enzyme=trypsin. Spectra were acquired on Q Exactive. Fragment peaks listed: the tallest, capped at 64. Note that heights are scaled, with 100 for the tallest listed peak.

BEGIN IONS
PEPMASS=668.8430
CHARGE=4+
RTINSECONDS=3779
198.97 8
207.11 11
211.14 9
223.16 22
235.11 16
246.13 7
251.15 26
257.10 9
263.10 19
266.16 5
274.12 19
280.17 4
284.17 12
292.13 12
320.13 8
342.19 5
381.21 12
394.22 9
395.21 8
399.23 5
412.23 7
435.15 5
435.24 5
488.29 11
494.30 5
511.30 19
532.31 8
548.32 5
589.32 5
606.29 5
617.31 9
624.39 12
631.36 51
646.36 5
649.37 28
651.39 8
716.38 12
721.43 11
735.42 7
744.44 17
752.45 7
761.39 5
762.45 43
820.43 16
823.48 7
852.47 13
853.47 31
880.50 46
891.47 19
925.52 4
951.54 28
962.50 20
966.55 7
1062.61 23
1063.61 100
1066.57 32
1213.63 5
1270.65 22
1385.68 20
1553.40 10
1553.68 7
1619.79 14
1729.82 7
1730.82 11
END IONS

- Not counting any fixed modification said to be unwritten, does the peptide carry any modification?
  None.

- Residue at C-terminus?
  Lysine, written K.

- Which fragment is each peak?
  284.17 -> y2 +HK, 412.23 -> y3 +Q, 511.30 -> y4 +V, 624.39 -> y5 +L, 752.45 -> y6 +Q, 823.48 -> y7 +A, 880.50 -> y8 +G, 951.54 -> y9 +A, 1066.57 -> y10 +D, 1213.63 -> y11 +F, 1270.65 -> y12 +G, 1385.68 -> y13 +D, 1619.79 -> y15 +SF, 251.15 -> b2 +HI, 435.24 -> b4 +PS, 548.32 -> b5 +L, 649.37 -> b6 +T, 762.45 -> b7 +L, 925.52 -> b8 +Y, 266.16 -> y2-H2O, 394.22 -> y3-H2O, 395.21 -> y3-NH3, 735.42 -> y6-NH3, 1729.82 -> y16-H2O, 1730.82 -> y16-NH3, 631.36 -> b6-H2O, 744.44 -> b7-H2O, 223.16 -> a2, 207.11 -> internal SF-CO, 211.14 -> internal IP, 235.11 -> internal SF, 263.10 -> internal FD, 292.13 -> internal YQ, 320.13 -> internal FDG, 399.23 -> internal PSLT, 435.15 -> internal DGFD

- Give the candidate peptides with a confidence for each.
  HIPSLTLYQSFDGFDAGAQLVQHK 99%

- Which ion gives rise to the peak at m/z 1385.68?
  Ion y13 is the peak at m/z 1385.68: the last 13 residues (DGFDAGAQLVQHK), charge 1+.

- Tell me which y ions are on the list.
  y2, y3, y4, y5, y6, y7, y8, y9, y10, y11, y12, y13 and y15.

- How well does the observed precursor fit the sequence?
  From the calculated m/z, 668.8421, an error of +1.3 ppm follows.